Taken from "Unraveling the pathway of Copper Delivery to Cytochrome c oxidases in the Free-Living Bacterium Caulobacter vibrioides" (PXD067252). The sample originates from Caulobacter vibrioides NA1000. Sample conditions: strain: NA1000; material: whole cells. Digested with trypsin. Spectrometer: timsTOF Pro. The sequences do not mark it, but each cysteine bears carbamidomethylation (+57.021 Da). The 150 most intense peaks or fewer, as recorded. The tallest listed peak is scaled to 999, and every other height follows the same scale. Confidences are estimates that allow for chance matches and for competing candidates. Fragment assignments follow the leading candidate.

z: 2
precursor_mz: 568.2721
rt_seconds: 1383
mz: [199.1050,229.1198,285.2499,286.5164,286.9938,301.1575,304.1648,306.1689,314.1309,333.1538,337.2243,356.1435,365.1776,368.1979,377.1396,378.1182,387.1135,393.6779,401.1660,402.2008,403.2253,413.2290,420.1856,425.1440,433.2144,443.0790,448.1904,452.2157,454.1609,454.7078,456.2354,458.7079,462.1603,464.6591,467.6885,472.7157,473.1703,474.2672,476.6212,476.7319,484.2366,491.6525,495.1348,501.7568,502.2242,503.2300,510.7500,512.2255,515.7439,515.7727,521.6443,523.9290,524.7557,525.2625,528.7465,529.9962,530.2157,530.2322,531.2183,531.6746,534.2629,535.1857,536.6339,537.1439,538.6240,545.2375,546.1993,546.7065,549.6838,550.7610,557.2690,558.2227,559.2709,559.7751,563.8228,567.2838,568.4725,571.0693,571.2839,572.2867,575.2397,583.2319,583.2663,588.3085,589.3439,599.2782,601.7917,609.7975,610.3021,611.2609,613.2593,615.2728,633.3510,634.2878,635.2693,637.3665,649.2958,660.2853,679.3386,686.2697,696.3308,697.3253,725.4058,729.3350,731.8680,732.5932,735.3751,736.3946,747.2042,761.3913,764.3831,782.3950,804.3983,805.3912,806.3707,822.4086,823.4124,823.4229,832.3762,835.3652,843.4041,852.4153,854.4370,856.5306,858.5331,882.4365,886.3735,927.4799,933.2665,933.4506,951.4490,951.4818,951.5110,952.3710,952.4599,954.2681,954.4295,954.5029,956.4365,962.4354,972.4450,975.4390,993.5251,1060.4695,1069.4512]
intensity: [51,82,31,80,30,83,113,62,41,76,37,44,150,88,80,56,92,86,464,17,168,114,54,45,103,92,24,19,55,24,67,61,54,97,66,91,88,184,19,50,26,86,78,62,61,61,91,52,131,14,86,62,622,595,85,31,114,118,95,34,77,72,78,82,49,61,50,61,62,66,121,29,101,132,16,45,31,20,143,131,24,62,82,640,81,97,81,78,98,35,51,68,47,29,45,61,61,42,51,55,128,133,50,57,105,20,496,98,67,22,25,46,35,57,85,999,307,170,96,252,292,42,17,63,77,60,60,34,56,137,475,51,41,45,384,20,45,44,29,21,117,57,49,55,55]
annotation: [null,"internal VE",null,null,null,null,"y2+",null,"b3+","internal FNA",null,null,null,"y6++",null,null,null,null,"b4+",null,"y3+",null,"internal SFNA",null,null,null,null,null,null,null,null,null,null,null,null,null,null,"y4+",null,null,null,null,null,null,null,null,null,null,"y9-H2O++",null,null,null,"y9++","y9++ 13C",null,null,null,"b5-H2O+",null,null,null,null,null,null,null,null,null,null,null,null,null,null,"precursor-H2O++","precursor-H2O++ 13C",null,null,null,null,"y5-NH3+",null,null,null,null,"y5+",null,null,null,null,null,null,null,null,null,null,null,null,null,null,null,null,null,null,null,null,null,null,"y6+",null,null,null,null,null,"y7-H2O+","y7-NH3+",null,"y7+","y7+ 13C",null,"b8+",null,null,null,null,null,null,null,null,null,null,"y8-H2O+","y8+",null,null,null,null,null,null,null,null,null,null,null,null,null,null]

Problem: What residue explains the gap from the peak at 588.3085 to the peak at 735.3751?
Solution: It works out to 147.0666, which fits phenylalanine (F) (residue mass 147.0684).

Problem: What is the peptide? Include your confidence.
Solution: SPESFNAVER
P(correct): 0.99

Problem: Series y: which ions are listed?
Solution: y2, y3, y4, y5, y6, y7, y8 and y9.

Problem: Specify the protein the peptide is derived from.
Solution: HipA-family phosphatidylinositol 3/4-kinase (CCNA_02858, A0A0H3CA56), residues 93 to 102.

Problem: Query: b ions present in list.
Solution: b3, b4 and b8.